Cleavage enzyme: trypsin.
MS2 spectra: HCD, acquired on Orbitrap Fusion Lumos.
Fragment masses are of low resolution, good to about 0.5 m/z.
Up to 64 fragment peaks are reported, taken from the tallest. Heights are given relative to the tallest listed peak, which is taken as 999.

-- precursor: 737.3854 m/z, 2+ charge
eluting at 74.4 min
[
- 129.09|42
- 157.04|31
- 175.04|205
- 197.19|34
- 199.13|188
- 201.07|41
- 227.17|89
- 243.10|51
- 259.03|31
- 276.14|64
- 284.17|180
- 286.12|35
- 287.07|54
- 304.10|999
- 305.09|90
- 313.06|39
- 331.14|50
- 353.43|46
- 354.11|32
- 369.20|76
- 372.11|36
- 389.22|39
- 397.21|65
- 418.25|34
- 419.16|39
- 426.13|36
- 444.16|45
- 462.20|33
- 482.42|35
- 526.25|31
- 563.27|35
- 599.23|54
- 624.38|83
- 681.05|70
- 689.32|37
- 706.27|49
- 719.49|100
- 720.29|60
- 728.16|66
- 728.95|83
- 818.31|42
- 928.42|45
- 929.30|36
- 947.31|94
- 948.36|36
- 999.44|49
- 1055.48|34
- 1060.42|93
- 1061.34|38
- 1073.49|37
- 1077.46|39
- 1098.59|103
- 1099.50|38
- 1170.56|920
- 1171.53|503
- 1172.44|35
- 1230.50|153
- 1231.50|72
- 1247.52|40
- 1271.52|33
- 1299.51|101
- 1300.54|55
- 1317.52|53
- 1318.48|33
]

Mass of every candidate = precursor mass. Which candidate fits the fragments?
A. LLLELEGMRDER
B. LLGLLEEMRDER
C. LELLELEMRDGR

B

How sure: 90%
Assigned peaks: y2 at 304.10 | b10 at 1170.56 | b10 isotope at 1171.53 | y1 at 175.04 | a2 at 199.13 | b3 at 284.17 | y10-NH3 at 1230.50 | b11 at 1299.51 | y7-NH3 at 947.31 | y8-NH3 at 1060.42 | b2 at 227.17 | y10^2 at 624.38 | a4 at 369.20 | y10-NH3 isotope at 1231.50 | b4 at 397.21 | b11 isotope at 1300.54 | y2-NH3 at 287.07 | y5 at 706.27 | y6-NH3 at 818.31 | y10 at 1247.52 | y8 at 1077.46 | y3 at 419.16 | y8-NH3 isotope at 1061.34 | y5-NH3 at 689.32 | y7-NH3 isotope at 948.36 | y2-H2O at 286.12 | y6^2 at 418.25 | b9 at 1055.48 | y1-H2O at 157.04